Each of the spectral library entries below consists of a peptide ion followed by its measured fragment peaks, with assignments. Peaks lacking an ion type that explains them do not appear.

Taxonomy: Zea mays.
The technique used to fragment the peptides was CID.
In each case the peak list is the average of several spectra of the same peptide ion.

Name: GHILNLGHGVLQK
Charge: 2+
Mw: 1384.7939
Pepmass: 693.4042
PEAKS
195.08	0.39 "b2";
308.17	0.73 "b3";
388.25	0.28 "y3";
421.25	0.31 "b4";
450.24	0.14 "b9 2+";
487.32	0.11 "y4";
499.77	0.18 "b10 2+";
544.34	0.40 "y5";
556.31	0.19 "b11 2+";
596.36	0.20 "y11 2+";
620.34	0.27 "b12 2+";
664.88	0.18 "y12 2+";
681.39	0.27 "y6";
684.39	0.22 "parent-H2O 2+";
684.88	0.41 "parent-NH3 2+";
738.41	0.79 "y7";
842.45	0.16 "b8";
851.50	0.33 "y8";
899.47	0.23 "b9";
965.54	0.78 "y9";
970.54	0.16 "a10";
998.54	0.38 "b10";
1078.62	1.00 "y10";
1111.62	0.17 "b11";
1191.71	0.38 "y11"
Certainty: very strong

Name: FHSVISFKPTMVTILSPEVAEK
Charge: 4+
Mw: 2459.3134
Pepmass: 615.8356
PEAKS
285.13	0.16 "b2";
347.18	0.11 "y3";
372.16	0.09 "b3";
446.25	0.13 "y4";
453.22	0.10 "b4-H2O";
471.23	0.13 "b4";
526.24	0.10 "int. PEVAE";
572.80	0.10 "b10 2+";
575.29	0.15 "y5";
584.31	0.27 "b5";
638.32	0.22 "b11 2+";
671.34	0.15 "b6";
672.35	0.98 "y6";
687.85	0.22 "b12 2+";
729.37	0.37 "b13-H2O 2+";
738.38	0.38 "b13 2+";
759.38	1.00 "y7";
785.92	0.16 "b14-H2O 2+";
794.92	0.13 "b14 2+";
800.40	0.15 "b7-H2O";
818.41	0.14 "b7";
872.46	0.60 "y8";
985.54	0.13 "y9"
Certainty: very strong

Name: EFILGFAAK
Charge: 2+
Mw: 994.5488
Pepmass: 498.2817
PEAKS
218.14	0.03 "y2";
249.12	0.15 "a2";
276.13	0.06 "int. GFA";
277.11	0.10 "b2";
278.11	0.04 "b2 isotope";
284.19	0.04 "int. ILG";
289.18	0.05 "y3";
318.17	0.05 "int. LGF";
372.18	0.06 "b3-H2O";
389.21	0.08 "int. LGFA";
436.25	0.13 "y4";
476.25	0.04 "y5-NH3";
485.26	0.02 "b4-H2O";
493.27	0.57 "y5";
542.29	0.03 "b5-H2O";
606.35	1.00 "y6";
719.43	0.52 "y7";
866.50	0.06 "y8"
Certainty: very strong